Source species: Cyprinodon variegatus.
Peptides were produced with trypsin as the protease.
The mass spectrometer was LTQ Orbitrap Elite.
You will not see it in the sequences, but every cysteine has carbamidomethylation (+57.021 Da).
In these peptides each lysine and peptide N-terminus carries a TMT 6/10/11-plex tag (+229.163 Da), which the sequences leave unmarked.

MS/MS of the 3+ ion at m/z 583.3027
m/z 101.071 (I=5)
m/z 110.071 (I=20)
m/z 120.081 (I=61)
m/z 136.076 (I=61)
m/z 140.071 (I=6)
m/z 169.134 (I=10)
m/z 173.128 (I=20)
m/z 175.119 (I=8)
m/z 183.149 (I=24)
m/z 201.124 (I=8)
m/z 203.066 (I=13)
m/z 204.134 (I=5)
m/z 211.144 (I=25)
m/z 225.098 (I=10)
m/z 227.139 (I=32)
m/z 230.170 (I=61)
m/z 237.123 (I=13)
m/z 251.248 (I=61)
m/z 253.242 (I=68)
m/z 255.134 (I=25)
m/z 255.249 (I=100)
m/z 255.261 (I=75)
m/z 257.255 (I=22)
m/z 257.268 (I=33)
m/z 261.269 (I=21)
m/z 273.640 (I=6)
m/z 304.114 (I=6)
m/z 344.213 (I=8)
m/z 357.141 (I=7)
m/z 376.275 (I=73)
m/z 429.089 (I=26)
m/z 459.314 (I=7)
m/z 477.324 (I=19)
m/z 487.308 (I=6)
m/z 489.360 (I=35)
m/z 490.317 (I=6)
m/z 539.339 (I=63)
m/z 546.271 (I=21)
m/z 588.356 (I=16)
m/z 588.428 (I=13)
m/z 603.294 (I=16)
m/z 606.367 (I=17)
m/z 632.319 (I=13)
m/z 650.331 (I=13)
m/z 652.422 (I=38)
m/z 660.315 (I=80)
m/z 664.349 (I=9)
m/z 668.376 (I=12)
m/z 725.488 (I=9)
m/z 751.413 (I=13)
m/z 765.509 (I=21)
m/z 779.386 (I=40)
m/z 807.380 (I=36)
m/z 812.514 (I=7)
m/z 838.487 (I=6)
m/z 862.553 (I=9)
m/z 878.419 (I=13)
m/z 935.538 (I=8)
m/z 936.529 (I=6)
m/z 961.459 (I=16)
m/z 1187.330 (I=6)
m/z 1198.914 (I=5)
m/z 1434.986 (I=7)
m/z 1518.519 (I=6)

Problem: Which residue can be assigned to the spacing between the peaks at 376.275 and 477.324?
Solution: A gap of 101.049 fits threonine (T), residue mass 101.048.

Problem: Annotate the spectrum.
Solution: 376.275 y(1) | 477.324 y(2) | 606.367 y(3) | 344.213 b(1) | 546.271 b(3) | 603.294 b(4) | 660.315 b(5) | 807.380 b(6) | 878.419 b(7) | 459.314 y(2)-H2O | 588.356 y(3)-H2O | 751.413 y(4)-H2O | 961.459 b(8)-H2O | 632.319 a(5) | 779.386 a(6) | 120.081 imm(F) | 136.076 imm(Y) | 230.170 tag ion

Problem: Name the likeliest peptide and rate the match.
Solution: NSDGGFATYETK
Est. probability: 99%